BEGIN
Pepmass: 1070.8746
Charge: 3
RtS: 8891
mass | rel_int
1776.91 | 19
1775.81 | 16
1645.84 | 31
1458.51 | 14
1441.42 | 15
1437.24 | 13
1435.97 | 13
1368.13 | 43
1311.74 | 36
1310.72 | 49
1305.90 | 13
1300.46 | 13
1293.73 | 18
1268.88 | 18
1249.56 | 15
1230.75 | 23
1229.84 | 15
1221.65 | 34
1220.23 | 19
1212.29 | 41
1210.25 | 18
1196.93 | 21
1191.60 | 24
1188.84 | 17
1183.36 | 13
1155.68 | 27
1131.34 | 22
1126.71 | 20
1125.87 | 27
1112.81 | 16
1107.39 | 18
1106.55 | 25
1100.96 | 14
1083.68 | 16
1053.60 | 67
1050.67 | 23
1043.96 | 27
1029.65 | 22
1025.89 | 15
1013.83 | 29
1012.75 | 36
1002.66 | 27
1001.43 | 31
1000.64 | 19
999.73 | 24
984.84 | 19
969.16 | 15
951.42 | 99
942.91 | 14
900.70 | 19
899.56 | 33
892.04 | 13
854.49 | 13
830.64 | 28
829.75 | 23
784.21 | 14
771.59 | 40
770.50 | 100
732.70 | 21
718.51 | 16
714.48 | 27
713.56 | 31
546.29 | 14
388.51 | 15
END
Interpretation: TYIVSQFEDAGVGYNMPAAAILEGPLDIQK 90%
Monoisotopic mass: 3209.5955 Da | Error: +2.0 ppm | Share of listed intensity explained: 48% | Backbone bonds with an ion: 12 of 29 | Organism: Bacillus subtilis | Precursor neutral mass: 3209.602 Da | Order not fixed by the main ion series: T1-V4, S5-D9, A10-V12, G13-N15, P17-A19, P25-D27, I28-K30
Peak labels:
- y3, 388.51
- y6, 713.56
- y14^2, 718.51
- y7, 770.50
- y7 M+1, 771.59
- y15^2, 784.21
- y8, 899.56
- y8 M+1, 900.70
- y18^2, 951.42
- y9, 1012.75
- y9 M+1, 1013.83
- b20^2, 1043.96
- b9, 1083.68
- y10, 1125.87
- y10 M+1, 1126.71
- y11, 1196.93
- b23-18^2, 1212.29
- b12-17, 1293.73
- b12, 1310.72
- b12 M+1, 1311.74
- y26^2, 1368.13
- y14, 1435.97
- b16, 1775.81
- b16 M+1, 1776.91

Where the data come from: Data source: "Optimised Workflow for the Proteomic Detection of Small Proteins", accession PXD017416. Material from Bacillus subtilis subsp. subtilis str. 168 was analysed. Sample conditions: strain: 168 trp+; material: cells; extract: trypsin digest; method: LTQ Orbitrap Elite, CID. The protease used was trypsin. Fragmentation: CID. Fragments were measured at unit resolution, so match them within 0.5 m/z.